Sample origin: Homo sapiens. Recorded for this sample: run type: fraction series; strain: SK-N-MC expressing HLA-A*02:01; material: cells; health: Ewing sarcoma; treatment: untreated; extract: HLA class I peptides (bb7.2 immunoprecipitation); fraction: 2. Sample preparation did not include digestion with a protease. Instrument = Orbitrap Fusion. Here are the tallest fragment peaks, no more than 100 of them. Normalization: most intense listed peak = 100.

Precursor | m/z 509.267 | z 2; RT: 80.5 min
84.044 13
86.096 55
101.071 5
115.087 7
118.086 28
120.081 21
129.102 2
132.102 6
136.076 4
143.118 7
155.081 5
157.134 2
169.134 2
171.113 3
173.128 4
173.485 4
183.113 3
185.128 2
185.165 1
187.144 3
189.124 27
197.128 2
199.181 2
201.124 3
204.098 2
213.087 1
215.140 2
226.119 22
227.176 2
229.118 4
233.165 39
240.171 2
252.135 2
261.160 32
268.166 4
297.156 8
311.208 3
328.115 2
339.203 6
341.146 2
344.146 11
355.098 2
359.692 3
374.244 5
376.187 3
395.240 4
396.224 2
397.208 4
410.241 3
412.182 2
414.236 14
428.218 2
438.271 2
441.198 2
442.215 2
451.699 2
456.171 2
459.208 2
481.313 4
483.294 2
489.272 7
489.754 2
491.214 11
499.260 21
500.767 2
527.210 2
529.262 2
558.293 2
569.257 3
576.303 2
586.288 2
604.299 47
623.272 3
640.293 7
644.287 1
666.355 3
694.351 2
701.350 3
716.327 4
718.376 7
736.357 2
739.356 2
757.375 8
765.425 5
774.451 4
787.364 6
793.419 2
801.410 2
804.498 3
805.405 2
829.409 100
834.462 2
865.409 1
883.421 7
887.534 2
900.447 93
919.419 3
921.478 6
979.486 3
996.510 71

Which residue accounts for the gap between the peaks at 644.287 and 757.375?
The gap equals 113.088 and corresponds to leucine or isoleucine (L/I), which has a residue mass of 113.084.

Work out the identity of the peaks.
| m/z | ion |
|---|---|
| 118.086 | y1 |
| 189.124 | y2 |
| 414.236 | y4 |
| 529.262 | y5 |
| 644.287 | y6 |
| 757.375 | y7 |
| 261.160 | b2 |
| 374.244 | b3 |
| 489.272 | b4 |
| 604.299 | b5 |
| 701.350 | b6 |
| 829.409 | b7 |
| 900.447 | b8 |
| 171.113 | y2-H2O |
| 396.224 | y4-H2O |
| 397.208 | y4-NH3 |
| 739.356 | y7-H2O |
| 586.288 | b5-H2O |
| 883.421 | b8-NH3 |
| 233.165 | a2 |
| 576.303 | a5 |
| 801.410 | a7 |
| 201.124 | int. LD-CO |
| 213.087 | int. DP |
| 226.119 | int. PQ |
| 229.118 | int. LD |
| 297.156 | int. PQA |
| 328.115 | int. DDP |
| 341.146 | int. DPQ |
| 344.146 | int. LDD |
| 376.187 | int. FLD |
| 412.182 | int. DPQA |
| 441.198 | int. LDDP |
| 456.171 | int. DDPQ |
| 491.214 | int. FLDD |
| 84.044 | imm(Q-NH3) |
| 86.096 | imm(L/I) |
| 101.071 | imm(Q) |
| 120.081 | imm(F) |

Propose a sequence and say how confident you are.
IFLDDPQAV
ID confidence: 99%
Could also be: none found